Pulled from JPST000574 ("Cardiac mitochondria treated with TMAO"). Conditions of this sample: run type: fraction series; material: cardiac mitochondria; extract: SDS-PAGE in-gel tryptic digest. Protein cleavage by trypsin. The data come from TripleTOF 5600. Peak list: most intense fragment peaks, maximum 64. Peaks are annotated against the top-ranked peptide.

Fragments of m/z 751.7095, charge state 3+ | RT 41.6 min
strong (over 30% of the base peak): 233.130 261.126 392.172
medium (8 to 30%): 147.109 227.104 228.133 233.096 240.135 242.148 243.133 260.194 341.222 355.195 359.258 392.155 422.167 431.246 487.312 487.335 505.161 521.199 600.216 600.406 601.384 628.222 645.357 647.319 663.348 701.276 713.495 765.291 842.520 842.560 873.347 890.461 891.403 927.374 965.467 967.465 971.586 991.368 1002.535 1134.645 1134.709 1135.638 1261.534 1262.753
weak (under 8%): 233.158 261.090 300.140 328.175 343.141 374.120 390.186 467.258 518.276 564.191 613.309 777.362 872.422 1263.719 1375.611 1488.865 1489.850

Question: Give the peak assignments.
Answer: y2 at 260.194; y5 at 600.406; y6 at 713.495; y7 at 842.520; y8 at 971.586; y9 at 1134.645; y10 at 1262.753; b2 at 261.126; b3 at 392.172; b6 at 765.291; b8 at 991.368; b8-CH4SO at 927.374; a2 at 233.130; int PE at 227.104; int QV at 228.133; int ME-CO at 233.096; int EL at 243.133; int ME at 261.090; int LQV at 341.222; int EED at 374.120; int MEED at 505.161

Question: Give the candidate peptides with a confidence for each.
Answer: M(+15.99)LMEEDPEKYEELLQVIK - 0.98

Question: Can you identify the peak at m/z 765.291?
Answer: m/z 765.291 = b6; the first 6 residues (MLMEED), charge 1+.

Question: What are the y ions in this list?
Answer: y2, y5, y6, y7, y8, y9 and y10.

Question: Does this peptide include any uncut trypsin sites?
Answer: 1, after K9.